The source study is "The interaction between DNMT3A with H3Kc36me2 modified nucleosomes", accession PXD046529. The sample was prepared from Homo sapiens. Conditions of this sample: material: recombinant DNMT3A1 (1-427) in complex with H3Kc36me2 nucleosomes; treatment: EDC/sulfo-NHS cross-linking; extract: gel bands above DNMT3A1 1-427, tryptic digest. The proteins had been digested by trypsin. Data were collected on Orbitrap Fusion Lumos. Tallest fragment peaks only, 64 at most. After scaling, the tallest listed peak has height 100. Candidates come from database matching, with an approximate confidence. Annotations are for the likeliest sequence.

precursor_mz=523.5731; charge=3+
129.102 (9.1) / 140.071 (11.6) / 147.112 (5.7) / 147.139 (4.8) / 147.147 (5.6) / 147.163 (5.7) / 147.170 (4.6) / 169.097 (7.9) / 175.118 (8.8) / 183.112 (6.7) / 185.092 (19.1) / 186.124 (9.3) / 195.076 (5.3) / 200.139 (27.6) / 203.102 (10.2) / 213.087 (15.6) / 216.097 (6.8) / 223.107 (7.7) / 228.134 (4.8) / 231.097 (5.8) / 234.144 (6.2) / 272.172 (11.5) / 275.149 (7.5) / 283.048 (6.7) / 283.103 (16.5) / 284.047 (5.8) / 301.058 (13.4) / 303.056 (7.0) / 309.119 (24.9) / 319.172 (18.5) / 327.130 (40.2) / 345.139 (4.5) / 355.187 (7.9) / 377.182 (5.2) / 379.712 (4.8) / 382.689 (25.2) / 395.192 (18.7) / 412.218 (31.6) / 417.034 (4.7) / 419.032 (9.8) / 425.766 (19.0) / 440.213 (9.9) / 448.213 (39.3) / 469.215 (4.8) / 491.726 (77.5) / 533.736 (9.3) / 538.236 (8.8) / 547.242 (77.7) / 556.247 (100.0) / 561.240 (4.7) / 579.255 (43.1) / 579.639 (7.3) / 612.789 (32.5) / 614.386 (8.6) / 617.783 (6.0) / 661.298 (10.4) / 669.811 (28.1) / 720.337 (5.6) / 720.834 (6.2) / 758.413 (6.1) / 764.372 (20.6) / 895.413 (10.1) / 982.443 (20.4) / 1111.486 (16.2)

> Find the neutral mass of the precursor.
The calculation (m/z − 1.00728) × 3 returns 1567.697 Da.

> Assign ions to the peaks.
175.118 (y1), 200.139 (int NI-CO), 203.102 (a2), 213.087 (b2-H2O), 216.097 (y4-NH3 2+), 228.134 (int NI), 231.097 (b2), 319.172 (y3), 327.130 (b3-H2O), 345.139 (b3), 382.689 (y6 2+), 440.213 (b4-H2O), 448.213 (y4), 491.726 (y8 2+), 547.242 (y9-H2O 2+), 556.247 (y9 2+), 561.240 (y5-H2O), 579.255 (y5), 612.789 (y10 2+), 661.298 (y11-NH3 2+), 669.811 (y11 2+), 720.337 (y12 2+), 720.834 (y12 2+ M+1), 764.372 (y6), 895.413 (y7), 982.443 (y8), 1111.486 (y9)

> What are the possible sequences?
ETNIESMK[Carbamidomethyl]MEGSR [90%]

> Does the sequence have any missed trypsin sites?
Missed sites: 0.

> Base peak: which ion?
m/z 556.247: y9 2+, the last 9 residues (ESMKMEGSR), charge 2+.

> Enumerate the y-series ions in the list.
y1, y3, y4, y5, y6, y7, y8, y9, y10, y11 and y12.

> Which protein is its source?
DNA (cytosine-5)-methyltransferase 3A (DNMT3A, Q9Y6K1), residues 155 to 167.